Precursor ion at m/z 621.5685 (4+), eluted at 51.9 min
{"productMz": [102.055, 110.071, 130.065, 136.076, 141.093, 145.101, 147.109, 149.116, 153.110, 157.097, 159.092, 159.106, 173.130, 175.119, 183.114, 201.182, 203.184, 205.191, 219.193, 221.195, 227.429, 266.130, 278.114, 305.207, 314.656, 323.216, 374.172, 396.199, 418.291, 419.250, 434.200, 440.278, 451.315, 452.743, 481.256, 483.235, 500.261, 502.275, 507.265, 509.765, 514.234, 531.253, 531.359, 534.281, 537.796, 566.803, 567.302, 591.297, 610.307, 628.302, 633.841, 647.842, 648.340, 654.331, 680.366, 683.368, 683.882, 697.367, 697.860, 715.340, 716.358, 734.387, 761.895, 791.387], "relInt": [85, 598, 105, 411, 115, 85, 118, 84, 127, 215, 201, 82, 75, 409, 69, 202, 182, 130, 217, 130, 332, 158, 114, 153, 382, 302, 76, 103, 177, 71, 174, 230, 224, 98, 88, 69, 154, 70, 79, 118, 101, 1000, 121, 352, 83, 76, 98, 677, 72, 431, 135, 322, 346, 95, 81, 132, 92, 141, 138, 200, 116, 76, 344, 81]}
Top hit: (+304.21)-YGGLHFSDLVEVFSPPGSDR (prob. 90%)
Calculated mass: 2482.2435 Da
Matched intensity: 50%
From protein: Collagen alpha-2(VI) chain (COL6A2, A0A8C2NYL9)
Protein's organism: Capra hircus
Fragment annotation: 102.055 imm. E; 110.071 imm. H; 136.076 imm. Y; 175.119 y1; 266.130 y5²⁺; 314.656 y6²⁺; 434.200 y4; 440.278 a1; 481.256 b6-H2O²⁺; 514.234 y5-NH3; 531.253 y5; 591.297 b8²⁺; 628.302 y6; 647.842 b9²⁺; 648.340 b9²⁺ iso1; 697.367 b10²⁺; 715.340 y7; 761.895 b11²⁺

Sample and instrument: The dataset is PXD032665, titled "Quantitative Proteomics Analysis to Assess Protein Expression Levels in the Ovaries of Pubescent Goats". organism=Capra hircus. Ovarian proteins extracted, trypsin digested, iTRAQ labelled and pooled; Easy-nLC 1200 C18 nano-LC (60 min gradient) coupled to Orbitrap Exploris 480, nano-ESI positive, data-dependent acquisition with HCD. Recorded for this sample: strain: Anhui white goat; material: ovary; itraq mix: prepubertal and pubertal ovaries. The proteins had been digested by trypsin.